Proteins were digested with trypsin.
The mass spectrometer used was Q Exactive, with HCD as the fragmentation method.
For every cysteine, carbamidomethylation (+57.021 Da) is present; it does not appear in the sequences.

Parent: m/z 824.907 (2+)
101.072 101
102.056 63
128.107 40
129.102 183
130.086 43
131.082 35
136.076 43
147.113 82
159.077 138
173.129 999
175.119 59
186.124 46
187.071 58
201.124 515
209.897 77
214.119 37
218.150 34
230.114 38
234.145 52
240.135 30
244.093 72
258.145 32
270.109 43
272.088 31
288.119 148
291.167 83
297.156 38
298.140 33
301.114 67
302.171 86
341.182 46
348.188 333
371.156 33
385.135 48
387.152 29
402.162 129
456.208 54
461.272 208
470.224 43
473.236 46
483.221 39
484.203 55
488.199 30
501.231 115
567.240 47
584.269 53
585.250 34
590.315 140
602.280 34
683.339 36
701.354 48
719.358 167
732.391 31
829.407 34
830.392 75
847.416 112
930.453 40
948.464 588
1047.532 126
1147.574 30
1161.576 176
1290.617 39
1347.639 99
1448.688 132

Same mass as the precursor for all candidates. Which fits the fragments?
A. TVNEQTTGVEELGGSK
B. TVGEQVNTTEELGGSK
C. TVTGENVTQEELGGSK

Chosen: C (TVTGENVTQEELGGSK).

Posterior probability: 0.99
What each peak is:
- immonium Q, 101.072
- immonium E, 102.056
- y1-H2O, 129.102
- y1-NH3, 130.086
- int. TG-CO, 131.082
- y1, 147.113
- int. TG, 159.077
- a2, 173.129
- int. NV-CO, 186.124
- int. GE, 187.071
- b2, 201.124
- int. NV, 214.119
- int. TQ, 230.114
- y2, 234.145
- int. VTG-H2O, 240.135
- int. EN, 244.093
- int. VTG, 258.145
- int. TGE-H2O, 270.109
- int. TGE, 288.119
- y3, 291.167
- int. GEN, 301.114
- b3, 302.171
- b4-H2O, 341.182
- y4, 348.188
- int. QEE, 387.152
- int. TGEN, 402.162
- y5, 461.272
- b5-H2O, 470.224
- int. TQEE, 488.199
- b6-H2O, 584.269
- b6-NH3, 585.250
- y6, 590.315
- b6, 602.280
- b7-H2O, 683.339
- y7, 719.358
- y8-H2O, 829.407
- y8-NH3, 830.392
- y8, 847.416
- b9, 930.453
- y9, 948.464
- y10, 1047.532
- y11, 1161.576
- y12, 1290.617
- y13, 1347.639
- y14, 1448.688